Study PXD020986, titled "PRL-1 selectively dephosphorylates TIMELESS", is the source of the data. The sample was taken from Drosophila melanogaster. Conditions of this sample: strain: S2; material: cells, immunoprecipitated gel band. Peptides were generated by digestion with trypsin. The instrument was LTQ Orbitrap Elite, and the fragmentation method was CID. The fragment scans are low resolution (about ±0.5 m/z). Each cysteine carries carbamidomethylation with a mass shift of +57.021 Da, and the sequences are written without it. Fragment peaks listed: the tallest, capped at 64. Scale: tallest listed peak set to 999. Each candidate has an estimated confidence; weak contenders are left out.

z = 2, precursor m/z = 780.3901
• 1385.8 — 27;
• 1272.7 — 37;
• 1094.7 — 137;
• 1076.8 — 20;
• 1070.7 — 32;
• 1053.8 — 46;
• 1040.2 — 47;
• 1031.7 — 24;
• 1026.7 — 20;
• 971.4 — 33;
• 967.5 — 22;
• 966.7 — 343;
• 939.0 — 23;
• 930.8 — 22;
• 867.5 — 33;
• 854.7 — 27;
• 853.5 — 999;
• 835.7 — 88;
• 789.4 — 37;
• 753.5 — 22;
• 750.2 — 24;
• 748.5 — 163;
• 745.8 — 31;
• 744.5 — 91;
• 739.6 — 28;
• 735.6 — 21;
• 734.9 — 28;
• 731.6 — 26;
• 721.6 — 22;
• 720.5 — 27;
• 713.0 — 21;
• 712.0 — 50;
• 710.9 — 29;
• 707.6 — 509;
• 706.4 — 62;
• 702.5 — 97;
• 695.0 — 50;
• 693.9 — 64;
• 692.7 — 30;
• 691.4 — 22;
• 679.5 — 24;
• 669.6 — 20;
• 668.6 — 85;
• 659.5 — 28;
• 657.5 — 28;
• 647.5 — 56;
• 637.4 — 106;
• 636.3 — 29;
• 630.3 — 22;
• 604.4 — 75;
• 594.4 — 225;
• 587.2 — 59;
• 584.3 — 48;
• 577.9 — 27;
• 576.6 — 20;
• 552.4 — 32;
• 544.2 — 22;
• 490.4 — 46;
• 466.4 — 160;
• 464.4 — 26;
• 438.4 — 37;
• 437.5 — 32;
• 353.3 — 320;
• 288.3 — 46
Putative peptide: (pyro)-QLQLQISEM(ox)SDLR
Certainty: very high, 99%
Other possibilities: none
Precursor mass error: -0.3 ppm | Bonds covered: 9 of 12 | Source protein: Protein timeless (tim, P49021) | Species: Drosophila melanogaster | Measured neutral mass: 1558.766 Da | Residues the ladder does not order: Q1-L2, S7-E8, S10-D11
Fragment annotation:
288.3: y2
490.4: y4
637.4: y5
853.5: y7
966.7: y8
1094.7: y9
604.4: y10++
668.6: y11++
353.3: b3
466.4: b4
594.4: b5
707.6: b6
1070.7: b9
1272.7: b11
1385.8: b12
748.5: y6-H2O
576.6: b5-H2O
438.4: a4
679.5: a6
854.7: y7 M+1
967.5: y8 M+1